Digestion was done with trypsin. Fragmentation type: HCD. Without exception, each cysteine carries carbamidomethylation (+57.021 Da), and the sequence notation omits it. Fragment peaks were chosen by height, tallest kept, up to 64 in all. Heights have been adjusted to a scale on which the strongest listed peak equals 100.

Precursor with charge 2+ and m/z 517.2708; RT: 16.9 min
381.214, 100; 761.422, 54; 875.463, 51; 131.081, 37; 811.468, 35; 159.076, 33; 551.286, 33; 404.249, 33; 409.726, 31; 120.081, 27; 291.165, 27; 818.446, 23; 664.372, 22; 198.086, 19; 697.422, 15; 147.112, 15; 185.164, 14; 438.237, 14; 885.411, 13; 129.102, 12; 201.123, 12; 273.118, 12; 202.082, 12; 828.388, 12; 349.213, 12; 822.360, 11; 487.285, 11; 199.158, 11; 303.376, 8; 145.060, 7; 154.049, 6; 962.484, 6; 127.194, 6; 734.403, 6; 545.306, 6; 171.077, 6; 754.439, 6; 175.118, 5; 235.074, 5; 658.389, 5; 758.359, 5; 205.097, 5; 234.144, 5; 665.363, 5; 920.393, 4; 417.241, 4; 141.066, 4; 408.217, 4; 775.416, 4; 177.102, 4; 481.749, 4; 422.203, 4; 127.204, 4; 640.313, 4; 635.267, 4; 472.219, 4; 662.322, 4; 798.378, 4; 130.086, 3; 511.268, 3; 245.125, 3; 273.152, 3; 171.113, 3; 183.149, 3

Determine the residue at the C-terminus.
K, lysine.

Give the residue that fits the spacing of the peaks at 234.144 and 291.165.
Difference 57.021, in line with glycine (G) (residue mass 57.021).

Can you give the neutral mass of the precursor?
1032.527 Da. Working: subtract the proton mass 1.00728 from the m/z, then multiply by 2.

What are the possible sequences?
ASGGPLM(+15.99)IGSK
Probability correct: 0.99

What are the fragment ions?
y7^2 (381.21); y7 (761.42); y9 (875.46); a2 (131.08); y9-CH4SO (811.47); b2 (159.08); y5 (551.29); y4 (404.25); y8^2 (409.73); y3 (291.17); y8 (818.45); y6 (664.37); b3-H2O (198.09); y7-CH4SO (697.42); y1 (147.11); y9^2 (438.24); y1-H2O (129.10); b4 (273.12); SGG internal (202.08); y7-CH4SO^2 (349.21); y5-CH4SO (487.29); SG internal (145.06); y10 (962.48); y8-CH4SO (754.44); y2 (234.14); b2-H2O (141.07); y10^2 (481.75); y1-NH3 (130.09); a4 (245.13); y3-H2O (273.15); IG internal (171.11)